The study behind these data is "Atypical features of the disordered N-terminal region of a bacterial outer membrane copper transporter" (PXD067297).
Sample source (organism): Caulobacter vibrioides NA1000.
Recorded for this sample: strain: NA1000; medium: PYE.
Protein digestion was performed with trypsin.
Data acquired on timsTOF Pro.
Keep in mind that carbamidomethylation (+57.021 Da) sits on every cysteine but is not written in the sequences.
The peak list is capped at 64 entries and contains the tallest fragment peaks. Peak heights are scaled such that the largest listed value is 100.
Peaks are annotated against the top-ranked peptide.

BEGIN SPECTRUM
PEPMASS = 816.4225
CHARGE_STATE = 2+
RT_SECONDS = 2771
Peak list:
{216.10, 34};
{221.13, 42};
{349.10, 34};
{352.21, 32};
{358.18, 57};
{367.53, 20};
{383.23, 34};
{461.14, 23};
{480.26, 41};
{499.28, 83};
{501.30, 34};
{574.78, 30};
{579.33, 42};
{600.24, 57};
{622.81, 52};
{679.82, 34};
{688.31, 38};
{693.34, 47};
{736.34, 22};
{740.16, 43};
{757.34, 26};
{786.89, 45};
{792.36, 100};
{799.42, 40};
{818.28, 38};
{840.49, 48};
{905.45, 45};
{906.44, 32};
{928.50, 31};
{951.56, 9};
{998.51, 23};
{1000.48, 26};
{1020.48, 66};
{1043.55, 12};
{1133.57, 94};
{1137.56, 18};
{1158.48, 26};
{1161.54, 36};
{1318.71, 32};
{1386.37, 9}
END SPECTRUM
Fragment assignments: 216.10 -> b2 | 792.36 -> y7 | 840.49 -> b8 | 905.45 -> y8 | 1020.48 -> y9 | 1133.57 -> y10
Rank 1: TNVLAIDLGTSEGWR [fairly confident, 90%]
Modified residues: none
Molecular formula: C71H114N20O24
Intensity explained: 25%
Protein: Sphingosine kinase/diacylglycerol kinase-related protein (CCNA_01218, A0A0H3C600)
Taxon: Caulobacter vibrioides
Neutral mass: 1630.830 Da
Residues the ladder does not order: T1-N2, V3-A5, G9-R15